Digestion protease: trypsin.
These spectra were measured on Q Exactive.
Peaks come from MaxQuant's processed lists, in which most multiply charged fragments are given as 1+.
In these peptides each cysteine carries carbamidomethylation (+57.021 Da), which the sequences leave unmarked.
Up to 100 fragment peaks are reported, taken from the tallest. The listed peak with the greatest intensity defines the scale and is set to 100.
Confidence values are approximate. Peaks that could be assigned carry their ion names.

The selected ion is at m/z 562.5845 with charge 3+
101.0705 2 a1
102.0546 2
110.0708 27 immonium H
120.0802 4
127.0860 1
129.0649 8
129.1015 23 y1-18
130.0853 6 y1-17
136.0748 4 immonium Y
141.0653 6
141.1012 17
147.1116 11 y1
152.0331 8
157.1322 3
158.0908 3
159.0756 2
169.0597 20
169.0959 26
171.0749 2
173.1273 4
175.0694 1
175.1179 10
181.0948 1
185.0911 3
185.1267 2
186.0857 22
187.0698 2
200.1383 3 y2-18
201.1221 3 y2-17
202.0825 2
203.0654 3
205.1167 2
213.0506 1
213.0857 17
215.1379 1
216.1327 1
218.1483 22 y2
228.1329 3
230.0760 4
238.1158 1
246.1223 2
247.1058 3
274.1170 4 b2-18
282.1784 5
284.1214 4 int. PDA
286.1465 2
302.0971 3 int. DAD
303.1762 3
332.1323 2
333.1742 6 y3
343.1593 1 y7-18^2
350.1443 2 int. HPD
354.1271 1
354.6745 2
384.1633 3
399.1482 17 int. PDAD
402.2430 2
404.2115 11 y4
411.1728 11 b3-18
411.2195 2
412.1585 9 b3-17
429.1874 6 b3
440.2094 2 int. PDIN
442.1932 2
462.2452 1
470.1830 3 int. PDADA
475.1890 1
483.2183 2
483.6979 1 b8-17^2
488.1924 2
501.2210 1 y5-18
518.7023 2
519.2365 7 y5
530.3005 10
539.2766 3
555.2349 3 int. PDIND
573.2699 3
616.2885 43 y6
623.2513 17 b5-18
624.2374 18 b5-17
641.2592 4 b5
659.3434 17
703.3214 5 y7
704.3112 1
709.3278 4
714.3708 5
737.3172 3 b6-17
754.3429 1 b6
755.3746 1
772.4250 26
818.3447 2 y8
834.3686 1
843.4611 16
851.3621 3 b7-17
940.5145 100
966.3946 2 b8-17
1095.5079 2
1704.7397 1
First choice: QYHPDINDSPDADAK 0.99
PTMs: none
Chemical formula: C71H104N20O28
Calculated monoisotopic mass: 1684.7329 Da
Intensity explained: 41%
Bond coverage: 11 of 14
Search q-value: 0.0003
Order taken from the database: Q1-H3, P4-D5